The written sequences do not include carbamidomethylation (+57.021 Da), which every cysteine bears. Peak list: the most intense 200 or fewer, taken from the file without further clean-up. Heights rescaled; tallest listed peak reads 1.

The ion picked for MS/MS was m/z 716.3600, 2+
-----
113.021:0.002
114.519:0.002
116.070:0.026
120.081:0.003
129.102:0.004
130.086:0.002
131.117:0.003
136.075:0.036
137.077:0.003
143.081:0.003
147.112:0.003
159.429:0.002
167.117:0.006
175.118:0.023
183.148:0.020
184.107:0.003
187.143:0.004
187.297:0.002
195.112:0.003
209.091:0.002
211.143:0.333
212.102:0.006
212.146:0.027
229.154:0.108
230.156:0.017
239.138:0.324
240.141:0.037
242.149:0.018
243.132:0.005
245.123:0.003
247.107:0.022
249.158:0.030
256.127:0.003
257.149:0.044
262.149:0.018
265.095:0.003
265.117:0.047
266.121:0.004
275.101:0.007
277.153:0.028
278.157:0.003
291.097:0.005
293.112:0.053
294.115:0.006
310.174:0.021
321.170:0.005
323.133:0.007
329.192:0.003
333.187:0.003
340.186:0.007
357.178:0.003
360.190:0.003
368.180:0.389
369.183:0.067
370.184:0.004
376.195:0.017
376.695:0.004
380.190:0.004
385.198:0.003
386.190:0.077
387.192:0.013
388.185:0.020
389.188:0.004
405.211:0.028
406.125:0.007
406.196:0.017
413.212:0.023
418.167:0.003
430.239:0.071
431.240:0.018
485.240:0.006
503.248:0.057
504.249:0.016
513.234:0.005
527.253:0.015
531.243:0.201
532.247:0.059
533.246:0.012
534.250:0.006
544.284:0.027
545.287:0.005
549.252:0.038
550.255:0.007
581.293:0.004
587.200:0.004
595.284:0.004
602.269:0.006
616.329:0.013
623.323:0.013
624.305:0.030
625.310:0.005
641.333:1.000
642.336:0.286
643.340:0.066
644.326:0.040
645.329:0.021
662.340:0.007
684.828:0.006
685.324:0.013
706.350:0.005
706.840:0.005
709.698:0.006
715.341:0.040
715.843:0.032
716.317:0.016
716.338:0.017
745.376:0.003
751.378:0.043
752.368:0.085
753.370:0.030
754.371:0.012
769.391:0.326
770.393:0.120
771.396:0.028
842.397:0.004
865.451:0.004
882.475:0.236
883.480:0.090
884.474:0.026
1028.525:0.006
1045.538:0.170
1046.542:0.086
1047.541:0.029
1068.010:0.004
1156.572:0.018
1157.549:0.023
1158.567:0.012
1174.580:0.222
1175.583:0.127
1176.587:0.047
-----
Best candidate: [Carbamyl]-TIEYLQPNPASR
ID confidence: confident
Elemental formula: C62H98N18O21
Calculated mass: 1430.7154 Da
Bond coverage: 10 of 11
Residues the ladder does not order: T1-I2
Annotation: 175.118 -> y1 | 262.149 -> y2 | 333.187 -> y3 | 430.239 -> y4 | 544.284 -> y5 | 641.333 -> y6 | 321.170 -> y6++ | 769.391 -> y7 | 385.198 -> y7++ | 882.475 -> y8 | 1045.538 -> y9 | 1174.580 -> y10 | 245.123 -> y2-NH3 | 413.212 -> y4-NH3 | 527.253 -> y5-NH3 | 623.323 -> y6-H2O | 624.305 -> y6-NH3 | 751.378 -> y7-H2O | 752.368 -> y7-NH3 | 376.195 -> y7-H2O++ | 865.451 -> y8-NH3 | 1156.572 -> y10-H2O | 1157.549 -> y10-NH3 | 184.107 -> PN-CO internal | 212.102 -> PN internal | 242.149 -> LQ internal | 243.132 -> IE internal | 249.158 -> YL-CO internal | 256.127 -> PAS internal | 265.117 -> EY-CO internal | 275.101 -> EY-H2O internal | 277.153 -> YL internal | 293.112 -> EY internal | 380.190 -> PNPA internal | 388.185 -> IEY-H2O internal | 405.211 -> YLQ internal | 406.196 -> IEY internal | 534.250 -> EYLQ internal | 136.075 -> imm Y | 137.077 -> imm Y iso1 | 266.121 -> EY-CO internal iso1 | 278.157 -> YL internal iso1 | 294.115 -> EY internal iso1 | 376.695 -> y7-H2O++ iso1 | 389.188 -> IEY-H2O internal iso1 | 431.240 -> y4 iso1 | 545.287 -> y5 iso1 | 625.310 -> y6-NH3 iso1 | 642.336 -> y6 iso1 | 643.340 -> y6 iso2 | 753.370 -> y7-NH3 iso1 | 754.371 -> y7-NH3 iso2 | 770.393 -> y7 iso1 | 771.396 -> y7 iso2 | 883.480 -> y8 iso1 | 1046.542 -> y9 iso1 | 1047.541 -> y9 iso2 | 1175.583 -> y10 iso1 | 1176.587 -> y10 iso2

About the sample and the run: Sample organism: Homo sapiens. The digest was prepared with trypsin. The experiment used HCD for fragmentation.